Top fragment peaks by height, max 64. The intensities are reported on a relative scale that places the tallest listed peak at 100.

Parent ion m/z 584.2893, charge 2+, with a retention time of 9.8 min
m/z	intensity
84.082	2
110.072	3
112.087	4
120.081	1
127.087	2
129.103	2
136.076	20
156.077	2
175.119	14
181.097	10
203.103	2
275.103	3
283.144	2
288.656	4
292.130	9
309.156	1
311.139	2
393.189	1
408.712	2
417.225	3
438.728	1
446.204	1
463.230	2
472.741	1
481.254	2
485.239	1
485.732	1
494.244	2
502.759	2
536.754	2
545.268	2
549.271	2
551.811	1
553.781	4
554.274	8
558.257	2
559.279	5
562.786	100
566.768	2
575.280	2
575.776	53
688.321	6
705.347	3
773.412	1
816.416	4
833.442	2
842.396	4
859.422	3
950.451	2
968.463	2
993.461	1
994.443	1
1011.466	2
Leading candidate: YQK(+43.01)EGGMRR (0.85)
Mods: carbamylation on K3
Elemental formula: C47H78N18O15S
Error: +2.2 ppm
Share of listed intensity explained: 42%
Backbone bonds with an ion: 5 of 8
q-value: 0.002
From protein: peptidylprolyl isomerase (NITINOP_1468, A0A0S4KVQ5)
Neutral mass: 1166.564 Da
Residues whose order the peaks leave open: G5-R8
Peak labels: p-NH3^2 = 575.776; immonium Y = 136.076; y1 = 175.119; b2 = 292.130; y6-NH3 = 688.321; y5-NH3 = 559.279; immonium R-NH3 = 112.087; y5^2 = 288.656; y7-NH3 = 859.422; b2-NH3 = 275.103; y6 = 705.347; y8-NH3^2 = 494.244; p-H2O^2 = 575.280; b3 = 463.230; y8^2 = 502.759; y7^2 = 438.728; b8 = 993.461; b3-NH3 = 446.204

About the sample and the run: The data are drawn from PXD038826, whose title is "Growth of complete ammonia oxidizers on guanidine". The sample was prepared from Candidatus Nitrospira inopinata. Proteomics of the comammox bacterium Nitrospira inopinata grown on guanidine or ammonium as sole substrate. The design compares protein expression between the two substrate treatments, with replicate cultures. Protease for the digest: trypsin. Note that the data were acquired on Q Exactive HF with HCD fragmentation.